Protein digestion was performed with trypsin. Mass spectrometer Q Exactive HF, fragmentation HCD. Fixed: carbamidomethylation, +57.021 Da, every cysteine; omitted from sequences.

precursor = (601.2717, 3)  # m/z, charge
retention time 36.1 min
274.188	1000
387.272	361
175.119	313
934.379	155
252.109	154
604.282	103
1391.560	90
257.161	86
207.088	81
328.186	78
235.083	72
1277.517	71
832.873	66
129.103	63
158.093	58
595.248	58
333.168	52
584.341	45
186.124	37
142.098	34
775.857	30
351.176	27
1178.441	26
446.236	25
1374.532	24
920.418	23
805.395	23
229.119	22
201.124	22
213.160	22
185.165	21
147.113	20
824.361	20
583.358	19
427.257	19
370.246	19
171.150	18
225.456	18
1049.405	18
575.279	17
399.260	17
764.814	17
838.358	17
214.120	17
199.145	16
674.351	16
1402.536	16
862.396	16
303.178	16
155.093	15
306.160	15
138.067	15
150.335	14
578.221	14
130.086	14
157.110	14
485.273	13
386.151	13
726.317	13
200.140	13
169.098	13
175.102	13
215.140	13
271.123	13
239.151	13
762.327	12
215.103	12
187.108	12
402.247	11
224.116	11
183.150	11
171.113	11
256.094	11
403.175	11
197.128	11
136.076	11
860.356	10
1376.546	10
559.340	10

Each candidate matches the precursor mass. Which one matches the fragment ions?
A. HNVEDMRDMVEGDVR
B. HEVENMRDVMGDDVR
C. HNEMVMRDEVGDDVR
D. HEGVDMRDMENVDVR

Which one? A, HNVEDMRDMVEGDVR. The b and y ion matches total 15 for A, 4 for B, 6 for C and 5 for D.

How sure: confident
Peaks accounted for:
y1 175.12
y2 274.19
y4 446.24
y5 575.28
y6 674.35
y7 805.40
y8 920.42
y10^2+ 604.28
y12^2+ 726.32
y13^2+ 775.86
y14^2+ 832.87
b2 252.11
b3 351.18
b5 595.25
b13^2+ 764.81
y1-18 157.11
y1-17 158.09
y2-17 257.16
y14-17^2+ 824.36
b2-17 235.08
b3-18 333.17
b5-17 578.22
a2 224.12
int. NV-28 186.12
int. DV-28 187.11
int. VE-28 201.12
int. NV 214.12
int. DV 215.10
int. VE 229.12
int. DMR 403.18